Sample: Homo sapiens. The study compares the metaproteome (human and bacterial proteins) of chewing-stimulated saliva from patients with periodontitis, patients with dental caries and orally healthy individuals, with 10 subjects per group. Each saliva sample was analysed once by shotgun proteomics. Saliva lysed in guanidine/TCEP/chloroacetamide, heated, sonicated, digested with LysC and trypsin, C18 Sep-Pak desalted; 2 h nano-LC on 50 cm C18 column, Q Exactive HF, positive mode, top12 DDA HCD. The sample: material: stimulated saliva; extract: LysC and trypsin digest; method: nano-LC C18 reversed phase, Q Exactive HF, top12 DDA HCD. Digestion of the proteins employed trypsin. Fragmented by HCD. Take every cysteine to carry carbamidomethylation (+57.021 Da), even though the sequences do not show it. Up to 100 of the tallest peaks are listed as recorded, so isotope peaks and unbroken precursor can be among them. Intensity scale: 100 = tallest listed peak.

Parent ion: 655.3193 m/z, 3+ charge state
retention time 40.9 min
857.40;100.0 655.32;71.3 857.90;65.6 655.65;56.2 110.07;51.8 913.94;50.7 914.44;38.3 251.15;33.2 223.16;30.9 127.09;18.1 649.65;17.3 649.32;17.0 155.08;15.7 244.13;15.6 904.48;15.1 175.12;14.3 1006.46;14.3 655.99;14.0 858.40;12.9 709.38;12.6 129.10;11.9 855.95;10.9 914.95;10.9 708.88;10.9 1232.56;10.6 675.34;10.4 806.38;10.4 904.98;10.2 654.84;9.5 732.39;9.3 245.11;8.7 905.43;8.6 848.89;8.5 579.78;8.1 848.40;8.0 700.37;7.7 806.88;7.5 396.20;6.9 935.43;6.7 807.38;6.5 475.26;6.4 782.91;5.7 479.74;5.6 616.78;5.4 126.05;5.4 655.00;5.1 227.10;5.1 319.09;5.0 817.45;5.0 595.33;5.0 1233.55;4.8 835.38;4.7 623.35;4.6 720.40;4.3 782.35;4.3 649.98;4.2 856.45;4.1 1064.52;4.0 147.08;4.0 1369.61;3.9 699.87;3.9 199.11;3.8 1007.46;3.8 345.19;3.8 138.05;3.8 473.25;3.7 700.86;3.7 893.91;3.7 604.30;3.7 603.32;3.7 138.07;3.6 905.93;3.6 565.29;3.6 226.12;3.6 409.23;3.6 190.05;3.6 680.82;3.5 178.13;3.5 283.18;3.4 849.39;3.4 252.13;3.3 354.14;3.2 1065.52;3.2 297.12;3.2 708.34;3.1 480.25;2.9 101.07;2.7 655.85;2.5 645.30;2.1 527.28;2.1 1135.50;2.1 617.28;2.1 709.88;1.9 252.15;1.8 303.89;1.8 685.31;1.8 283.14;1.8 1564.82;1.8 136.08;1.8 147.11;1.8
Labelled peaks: 110.07 imm. H; 175.12 y1; 199.11 int(PE-28); 223.16 a2; 227.10 int(PE); 251.15 b2; 252.15 b2 13C; 345.19 int(TSR); 475.26 y4; 479.74 b8(2+); 480.25 b8(2+) 13C; 579.78 b10(2+); 595.33 b5; 604.30 y5; 616.78 y11(2+); 617.28 y11(2+) 13C; 645.30 b11(2+); 649.32 parent-18(3+); 649.65 parent-18(3+) 13C; 655.32 parent(3+); 655.65 parent(3+) 13C; 655.99 parent(3+) 13C2; 675.34 y6; 680.82 b12(2+); 685.31 y12(2+); 732.39 b6; 806.38 y7; 807.38 y7 13C; 848.40 y15-18(2+); 857.40 y15(2+); 857.90 y15(2+) 13C; 858.40 y15(2+) 13C2; 905.43 y16-17(2+); 905.93 y16-17(2+) 13C; 913.94 y16(2+); 914.44 y16(2+) 13C; 914.95 y16(2+) 13C2; 935.43 y8; 1006.46 y9; 1007.46 y9 13C; 1135.50 y10; 1232.56 y11; 1369.61 y12
Candidates: {"HLTSRHPEAEMAQ[Deamidated]NSVR": "probable, 95%"}
Modified residues: deamidation on Q13; Calculated mass: 1962.9330 Da; Matched intensity: 70%; Protein: Junction plakoglobin (JUP, P14923); Observed mass: 1962.936 Da; Residues the ladder does not order: T3-R5, N14-V16